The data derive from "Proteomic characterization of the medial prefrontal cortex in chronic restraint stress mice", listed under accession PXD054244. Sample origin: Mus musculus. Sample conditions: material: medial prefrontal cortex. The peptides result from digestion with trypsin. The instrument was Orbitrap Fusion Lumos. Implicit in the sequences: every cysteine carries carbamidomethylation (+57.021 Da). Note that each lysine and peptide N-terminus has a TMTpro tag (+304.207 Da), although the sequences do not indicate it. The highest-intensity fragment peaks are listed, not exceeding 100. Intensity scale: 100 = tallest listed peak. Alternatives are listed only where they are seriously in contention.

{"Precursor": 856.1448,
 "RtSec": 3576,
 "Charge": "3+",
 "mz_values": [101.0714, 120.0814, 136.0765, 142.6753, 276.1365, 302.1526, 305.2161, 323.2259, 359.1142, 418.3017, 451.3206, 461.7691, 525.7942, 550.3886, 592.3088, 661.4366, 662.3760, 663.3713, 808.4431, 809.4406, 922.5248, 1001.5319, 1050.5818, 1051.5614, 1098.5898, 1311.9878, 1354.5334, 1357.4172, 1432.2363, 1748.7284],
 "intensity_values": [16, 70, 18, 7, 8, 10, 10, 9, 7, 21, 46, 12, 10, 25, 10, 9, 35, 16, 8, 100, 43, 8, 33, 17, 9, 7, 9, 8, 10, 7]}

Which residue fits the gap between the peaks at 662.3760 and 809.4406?
The interval measures 147.0646 and matches phenylalanine (F), residue mass 147.0684.

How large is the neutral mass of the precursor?
2565.413 Da, which is the difference m/z − 1.00728 multiplied by 3.

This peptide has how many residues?
Number of residues: 17.

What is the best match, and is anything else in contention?
IEDFIQFATVYGAEQVK
Estimated confidence: 99%

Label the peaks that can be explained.
imm Q 101.07 | imm F 120.08 | imm Y 136.08 | int QF 276.14 | cleaved tag 305.22 | b1 418.30 | y1 451.32 | y2 550.39 | b3 662.38 | b4 809.44 | b5 922.52 | y15-H2O^2 1001.53 | b6 1050.58

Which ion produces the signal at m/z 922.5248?
At m/z 922.5248: b5, corresponding to the first 5 residues (IEDFI), charge 1+.

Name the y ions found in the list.
y1 and y2.

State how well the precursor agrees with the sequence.
The calculated m/z comes out at 856.1398, for an error of +5.8 ppm.